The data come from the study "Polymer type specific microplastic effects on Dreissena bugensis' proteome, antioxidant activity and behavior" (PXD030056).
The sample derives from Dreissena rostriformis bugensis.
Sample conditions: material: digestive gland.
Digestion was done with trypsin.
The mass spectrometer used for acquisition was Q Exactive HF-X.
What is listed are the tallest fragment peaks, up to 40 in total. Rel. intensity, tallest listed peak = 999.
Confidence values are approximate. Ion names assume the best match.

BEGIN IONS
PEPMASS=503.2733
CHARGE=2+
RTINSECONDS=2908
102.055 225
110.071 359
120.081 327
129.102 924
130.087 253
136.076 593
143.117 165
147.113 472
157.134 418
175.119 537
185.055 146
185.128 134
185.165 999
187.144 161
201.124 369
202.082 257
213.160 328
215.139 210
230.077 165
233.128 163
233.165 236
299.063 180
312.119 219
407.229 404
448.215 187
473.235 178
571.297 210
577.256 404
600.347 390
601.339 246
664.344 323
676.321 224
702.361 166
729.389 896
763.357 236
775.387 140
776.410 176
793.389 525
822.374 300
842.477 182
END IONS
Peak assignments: [(185.165, "a2"), (729.389, "y7-CH4SO"), (175.119, "y1"), (793.389, "y7"), (600.347, "y6-CH4SO"), (213.160, "b2"), (664.344, "y6"), (102.055, "imm(E)"), (842.477, "y8-CH4SO"), (775.387, "y7-H2O")]
Matches: {"VLEGM(+15.99)SVVR": "strong, 90%"}
PTMs: oxidation on M5; Bond coverage: 3 of 8; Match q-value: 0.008; Neutral mass: 1004.532 Da; Residues whose order the peaks leave open: V1-L2, G4-V8